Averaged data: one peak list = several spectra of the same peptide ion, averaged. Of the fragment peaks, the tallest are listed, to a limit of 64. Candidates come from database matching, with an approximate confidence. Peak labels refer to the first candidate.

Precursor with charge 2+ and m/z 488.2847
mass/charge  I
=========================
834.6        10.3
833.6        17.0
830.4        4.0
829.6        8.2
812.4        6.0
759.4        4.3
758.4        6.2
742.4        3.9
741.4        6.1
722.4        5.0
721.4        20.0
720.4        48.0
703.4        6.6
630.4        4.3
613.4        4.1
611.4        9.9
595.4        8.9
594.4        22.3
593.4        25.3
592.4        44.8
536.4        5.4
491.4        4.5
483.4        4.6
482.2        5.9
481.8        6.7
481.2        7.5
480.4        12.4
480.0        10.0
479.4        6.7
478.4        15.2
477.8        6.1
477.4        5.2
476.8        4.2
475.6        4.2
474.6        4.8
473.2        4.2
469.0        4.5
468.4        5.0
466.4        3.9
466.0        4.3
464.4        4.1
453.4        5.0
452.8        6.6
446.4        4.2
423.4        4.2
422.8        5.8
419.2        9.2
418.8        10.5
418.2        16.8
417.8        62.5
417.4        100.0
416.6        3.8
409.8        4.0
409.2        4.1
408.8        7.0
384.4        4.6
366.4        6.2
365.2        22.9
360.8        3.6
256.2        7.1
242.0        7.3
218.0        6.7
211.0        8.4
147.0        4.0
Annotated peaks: y3 +FAK 365.2, y4 +I 478.4, y5 +N 592.4, y6 +Q 720.4, y7 +I 833.6, y7 2+ 417.4, b3 +AAI 256.2, b4 +Q 384.4, b6 +NI 611.4, b7 +F 758.4, b8 +A 829.6, y6-NH3 703.4, b5-H2O 480.4, b7-NH3 741.4, b8-NH3 812.4, y6 13C 721.4, b8 13C 830.4, y7 13C 834.6
Proposed peptide: AAIQNIFAK
Conf.: very strong
Explained intensity: 49%; Bonds covered: 7 of 8

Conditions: Taxonomy: Danio rerio. Frag. method: CID. Low-resolution MS/MS; allow 0.5 m/z on fragment masses.